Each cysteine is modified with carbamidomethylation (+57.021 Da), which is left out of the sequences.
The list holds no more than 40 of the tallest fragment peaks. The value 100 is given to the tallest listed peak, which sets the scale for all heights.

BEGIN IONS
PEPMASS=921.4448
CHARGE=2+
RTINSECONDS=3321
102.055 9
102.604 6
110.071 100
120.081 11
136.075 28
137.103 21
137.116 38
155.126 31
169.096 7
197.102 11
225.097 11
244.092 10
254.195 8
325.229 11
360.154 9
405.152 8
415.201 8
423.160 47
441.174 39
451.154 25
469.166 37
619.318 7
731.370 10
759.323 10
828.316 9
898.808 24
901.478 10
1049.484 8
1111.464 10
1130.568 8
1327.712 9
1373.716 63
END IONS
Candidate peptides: {"EDSHPFDLGLYNEAVK(+8.01)": 0.90}
Monoisotopic mass: 1840.8723 Da
Mass error: +1.5 ppm
Matched intensity: 75%
Bonds covered: 7 of 15
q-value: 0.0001
From protein: Replication protein A 14 kDa subunit (RPA3, P35244)
Organism: Homo sapiens
Precursor neutral mass: 1840.875 Da
Order not fixed by the main ion series: E1-H4, P5-D7, G9-L10, Y11-E13
Matched peaks: 102.055 = a1, 110.071 = immonium H, 120.081 = immonium F, 136.075 = immonium Y, 137.116 = y1-H2O, 155.126 = y1, 197.102 = int. SH-CO, 225.097 = int. SH, 244.092 = int. NE, 254.195 = y2, 325.229 = y3, 360.154 = int. PFD, 441.174 = a4, 451.154 = b4-H2O, 469.166 = b4, 731.370 = y6, 759.323 = b13++, 828.316 = b7, 901.478 = y8, 1373.716 = y12

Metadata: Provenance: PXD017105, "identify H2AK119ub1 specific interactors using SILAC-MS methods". This sample is of Homo sapiens origin. Digest: trypsin. Instrument and fragmentation method: Q Exactive, HCD.